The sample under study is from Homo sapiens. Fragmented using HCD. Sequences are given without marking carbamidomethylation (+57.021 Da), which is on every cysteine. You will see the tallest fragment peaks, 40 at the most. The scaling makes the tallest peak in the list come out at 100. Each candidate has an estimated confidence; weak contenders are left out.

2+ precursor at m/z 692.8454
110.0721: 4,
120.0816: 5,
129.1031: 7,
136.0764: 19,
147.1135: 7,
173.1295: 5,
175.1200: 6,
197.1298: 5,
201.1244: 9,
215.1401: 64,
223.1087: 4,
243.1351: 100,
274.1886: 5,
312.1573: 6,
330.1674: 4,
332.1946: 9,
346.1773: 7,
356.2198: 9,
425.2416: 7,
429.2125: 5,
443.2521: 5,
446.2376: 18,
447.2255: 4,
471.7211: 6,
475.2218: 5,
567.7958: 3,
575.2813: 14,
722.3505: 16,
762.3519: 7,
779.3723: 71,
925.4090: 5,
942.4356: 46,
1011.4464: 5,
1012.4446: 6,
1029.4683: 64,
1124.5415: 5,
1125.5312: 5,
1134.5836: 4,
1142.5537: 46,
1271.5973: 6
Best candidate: LELSYGFENGQK
Reliability: high
Modified residues: none; Molecular formula: C62H93N15O21; Calculated monoisotopic mass: 1383.6670 Da; Precursor mass error: +6.6 ppm; Bonds covered: 10 of 11; Precursor neutral mass: 1383.676 Da
Matched peaks: y1 at 147.1135 | y3 at 332.1946 | y4 at 446.2376 | y5 at 575.2813 | y6 at 722.3505 | y7 at 779.3723 | y8 at 942.4356 | y8^2+ at 471.7211 | y9 at 1029.4683 | y10 at 1142.5537 | y11 at 1271.5973 | b2 at 243.1351 | b3 at 356.2198 | b4 at 443.2521 | y1-H2O at 129.1031 | y4-NH3 at 429.2125 | y7-NH3 at 762.3519 | y8-NH3 at 925.4090 | y9-NH3 at 1012.4446 | y10-H2O at 1124.5415 | y10-NH3 at 1125.5312 | b4-H2O at 425.2416 | a2 at 215.1401 | int. LS-CO at 173.1295 | int. LS at 201.1244 | int. ELS-H2O at 312.1573 | int. ELS at 330.1674 | imm F at 120.0816 | imm Y at 136.0764